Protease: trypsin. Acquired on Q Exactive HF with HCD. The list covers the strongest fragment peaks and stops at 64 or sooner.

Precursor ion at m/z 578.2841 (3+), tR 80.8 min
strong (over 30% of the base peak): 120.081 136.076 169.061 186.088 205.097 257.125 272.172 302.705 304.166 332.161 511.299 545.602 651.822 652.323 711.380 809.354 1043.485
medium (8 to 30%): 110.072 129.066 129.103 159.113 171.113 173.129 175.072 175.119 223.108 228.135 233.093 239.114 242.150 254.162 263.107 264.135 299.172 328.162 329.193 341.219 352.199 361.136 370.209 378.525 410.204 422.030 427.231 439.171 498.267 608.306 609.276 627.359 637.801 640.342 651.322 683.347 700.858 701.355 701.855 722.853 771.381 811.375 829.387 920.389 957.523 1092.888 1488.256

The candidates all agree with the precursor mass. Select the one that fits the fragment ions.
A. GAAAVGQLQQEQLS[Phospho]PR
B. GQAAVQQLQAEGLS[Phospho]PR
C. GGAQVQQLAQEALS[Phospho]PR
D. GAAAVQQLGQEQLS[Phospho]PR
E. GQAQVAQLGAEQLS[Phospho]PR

It's B: GQAAVQQLQAEGLS[Phospho]PR. The matched b and y ions number 7 for A, 10 for B, 4 for C, 7 for D and 7 for E.

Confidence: 0.99
Fragment assignments: b2-NH3 = 169.061; y1 = 175.119; b2 = 186.088; b3-H2O = 239.114; int(AAV) = 242.150; y2-H2O = 254.162; b3 = 257.125; y2 = 272.172; int(AVQ) = 299.172; b4 = 328.162; int(QQL) = 370.209; b5-NH3 = 410.204; b5 = 427.231; y3 = 439.171; int(QQLQ) = 498.267; y5-H3PO4 = 511.299; y5 = 609.276; y6-H3PO4 = 640.342; b7 = 683.347; y7-H3PO4 = 711.380; y7 = 809.354; y8-NH3 = 920.389